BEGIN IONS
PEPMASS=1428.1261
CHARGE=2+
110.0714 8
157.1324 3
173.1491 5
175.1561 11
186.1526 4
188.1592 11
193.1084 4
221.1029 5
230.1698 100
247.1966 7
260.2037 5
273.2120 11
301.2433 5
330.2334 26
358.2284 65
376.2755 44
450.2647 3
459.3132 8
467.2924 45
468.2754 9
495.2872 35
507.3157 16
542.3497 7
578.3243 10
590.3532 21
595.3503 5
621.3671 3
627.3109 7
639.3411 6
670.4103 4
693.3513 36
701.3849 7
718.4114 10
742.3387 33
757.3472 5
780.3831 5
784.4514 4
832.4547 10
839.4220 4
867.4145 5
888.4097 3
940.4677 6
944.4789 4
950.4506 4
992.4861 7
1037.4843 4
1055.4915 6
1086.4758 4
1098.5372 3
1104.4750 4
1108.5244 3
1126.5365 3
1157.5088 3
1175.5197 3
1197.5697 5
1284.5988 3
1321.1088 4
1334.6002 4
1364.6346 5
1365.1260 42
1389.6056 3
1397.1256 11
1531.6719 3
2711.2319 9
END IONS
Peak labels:
immonium H	110.0714
whole tag	230.1698
a1	330.2334
b1	358.2284
y1	376.2755
a2	467.2924
b2	495.2872
y2	507.3157
b3-64	578.3243
y3-64	590.3532
b4-64	693.3513
y4-64	718.4114
b4	757.3472
b5-64	780.3831
y5-64	832.4547
b6-64	867.4145
y6-64	992.4861
b8-64	1055.4915
b9-64	1126.5365
b10-64	1197.5697
b11-64	1284.5988
Matches:
1) (tmt)-QHM(ox)DSSTSAASSSNYC(cam)NQM(ox)MK(tmt) (90%)
Modifications: a TMT 6/10/11-plex tag on the N-terminus, oxidation on M3, carbamidomethylation on C16, oxidation on M19 and a TMT 6/10/11-plex tag on K21
Chemical formula: C107[13C]8H185N31[15N]2O43S4
Monoisotopic mass: 2854.2396 Da
Share of listed intensity explained: 61%
Cleavages seen: 5 of 20
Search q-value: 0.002
Source protein: Ribonuclease pancreatic (RNASE1, P61823)
Taxon: Bos taurus
Residues whose order the peaks leave open: M3-D4, S5-M19

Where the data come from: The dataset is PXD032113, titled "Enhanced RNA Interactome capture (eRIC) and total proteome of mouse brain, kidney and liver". The biological source of the sample is Mus musculus. The sample: strain: C57BL/6J; genotype: wild type. Digestion protease: trypsin. Instrument used: Orbitrap Fusion Lumos.